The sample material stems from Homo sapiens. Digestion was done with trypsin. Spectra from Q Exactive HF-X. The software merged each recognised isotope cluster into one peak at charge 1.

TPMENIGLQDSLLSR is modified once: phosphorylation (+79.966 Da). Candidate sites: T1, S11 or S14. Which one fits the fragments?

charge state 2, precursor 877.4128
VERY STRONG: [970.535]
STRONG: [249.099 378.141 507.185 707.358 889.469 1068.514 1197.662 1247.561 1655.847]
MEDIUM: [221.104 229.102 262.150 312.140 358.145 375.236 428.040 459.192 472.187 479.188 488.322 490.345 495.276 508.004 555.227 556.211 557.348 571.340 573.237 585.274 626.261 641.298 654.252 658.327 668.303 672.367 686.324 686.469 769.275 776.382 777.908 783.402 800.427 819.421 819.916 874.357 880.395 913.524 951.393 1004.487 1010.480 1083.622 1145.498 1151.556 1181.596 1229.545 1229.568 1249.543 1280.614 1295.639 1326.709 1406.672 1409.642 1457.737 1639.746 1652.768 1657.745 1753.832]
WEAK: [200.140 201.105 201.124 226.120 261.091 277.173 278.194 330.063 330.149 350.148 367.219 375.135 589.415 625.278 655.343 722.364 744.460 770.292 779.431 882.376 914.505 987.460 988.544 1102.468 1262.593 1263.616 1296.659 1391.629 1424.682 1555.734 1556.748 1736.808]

TPMENIGLQDS[Phospho]LLSR, modified at S11. Compatible with y2 at 262.150, y3 at 375.236 and y4 at 488.322: S11. Not compatible: S14. S11 accounts for b5 at 573.237, b6 at 686.324 and y9 at 1068.514, which T1 cannot do.

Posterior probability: 99%
Identified fragments:
- 262.150: y2
- 375.236: y3
- 488.322: y4
- 1068.514: y9
- 1181.596: y10
- 1295.639: y11
- 1424.682: y12
- 1555.734: y13
- 1652.768: y14
- 330.149: b3
- 459.192: b4
- 573.237: b5
- 686.324: b6
- 557.348: y5-H3PO4
- 672.367: y6-H3PO4
- 800.427: y7-H3PO4
- 880.395: y7-H2O
- 913.524: y8-H3PO4
- 970.535: y9-H3PO4
- 1083.622: y10-H3PO4
- 1197.662: y11-H3PO4
- 1326.709: y12-H3PO4
- 1406.672: y12-H2O
- 1457.737: y13-H3PO4
- 777.908: y14-H3PO4++
- 312.140: b3-H2O
- 555.227: b5-H2O
- 556.211: b5-NH3
- 668.303: b6-H2O
- 658.327: a6
- 1753.832: prec
- 358.145: int PME
- 375.135: int MEN
- 472.187: int PMEN
- 585.274: int PMENI
- 1556.748: y13 13C